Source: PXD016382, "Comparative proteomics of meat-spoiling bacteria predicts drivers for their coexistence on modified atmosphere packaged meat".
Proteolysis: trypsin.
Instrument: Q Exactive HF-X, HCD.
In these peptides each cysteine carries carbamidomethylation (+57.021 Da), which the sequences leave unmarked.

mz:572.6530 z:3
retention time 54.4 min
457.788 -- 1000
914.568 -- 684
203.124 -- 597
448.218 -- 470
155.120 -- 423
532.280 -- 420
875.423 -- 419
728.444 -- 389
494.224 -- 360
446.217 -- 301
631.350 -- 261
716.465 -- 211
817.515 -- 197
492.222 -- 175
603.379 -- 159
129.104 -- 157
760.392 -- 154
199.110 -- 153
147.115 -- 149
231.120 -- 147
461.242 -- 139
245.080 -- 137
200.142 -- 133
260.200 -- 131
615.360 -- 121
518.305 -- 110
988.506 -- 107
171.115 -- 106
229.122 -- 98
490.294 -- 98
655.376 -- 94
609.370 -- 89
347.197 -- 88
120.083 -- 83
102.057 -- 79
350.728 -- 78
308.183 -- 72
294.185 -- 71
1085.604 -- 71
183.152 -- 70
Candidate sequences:
- FKIEPIIDEVANAEK, 0.99
Molecular formula: C78H126N18O25
Calculated monoisotopic mass: 1714.9142 Da
Precursor mass error: +13.4 ppm
Explained intensity: 32%
Backbone bonds with an ion: 10 of 14
Order not shown by the fragments: F1-E4, A13-E14
Peaks accounted for: [(147.12, "y1"), (347.20, "y3"), (461.24, "y4"), (532.28, "y5"), (631.35, "y6"), (760.39, "y7"), (875.42, "y8"), (988.51, "y9"), (518.31, "b4"), (615.36, "b5"), (308.18, "b5^2"), (728.44, "b6"), (1085.60, "b9"), (129.10, "y1-18"), (102.06, "E immonium"), (120.08, "F immonium")]
Probable second peptide in the scan: VMPTILTEIK (2+), giving b2 231.12, y2 260.20, y4 490.29, y5 603.38, y6 716.47, y7 817.52, y8 914.57